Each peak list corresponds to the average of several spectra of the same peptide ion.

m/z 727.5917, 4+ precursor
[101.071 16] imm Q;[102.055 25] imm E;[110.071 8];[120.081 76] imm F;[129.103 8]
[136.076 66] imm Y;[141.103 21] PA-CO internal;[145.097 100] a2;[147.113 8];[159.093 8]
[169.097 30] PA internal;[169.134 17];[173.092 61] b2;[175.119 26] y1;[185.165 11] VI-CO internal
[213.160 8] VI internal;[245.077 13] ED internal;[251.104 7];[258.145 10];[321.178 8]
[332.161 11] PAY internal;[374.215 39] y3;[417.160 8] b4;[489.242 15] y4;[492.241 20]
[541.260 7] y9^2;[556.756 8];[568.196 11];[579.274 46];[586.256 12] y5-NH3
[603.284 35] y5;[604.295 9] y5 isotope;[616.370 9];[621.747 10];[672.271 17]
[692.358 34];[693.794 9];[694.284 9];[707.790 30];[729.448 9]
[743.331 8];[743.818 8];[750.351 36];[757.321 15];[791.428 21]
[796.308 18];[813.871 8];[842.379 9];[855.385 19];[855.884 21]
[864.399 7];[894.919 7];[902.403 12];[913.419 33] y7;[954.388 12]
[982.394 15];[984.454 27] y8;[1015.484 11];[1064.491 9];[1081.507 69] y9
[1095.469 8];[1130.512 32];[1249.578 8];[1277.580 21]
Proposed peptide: TAEDYLGEPVTEAVITVPAYFNDAQR with a potassium ion in place of a proton (+37.956 Da) (unlocalised) (90%)
Source protein: Chaperone protein DnaK (dnaK, P0A6Y8)

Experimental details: The sample material stems from Escherichia coli. Fragmentation mode: HCD.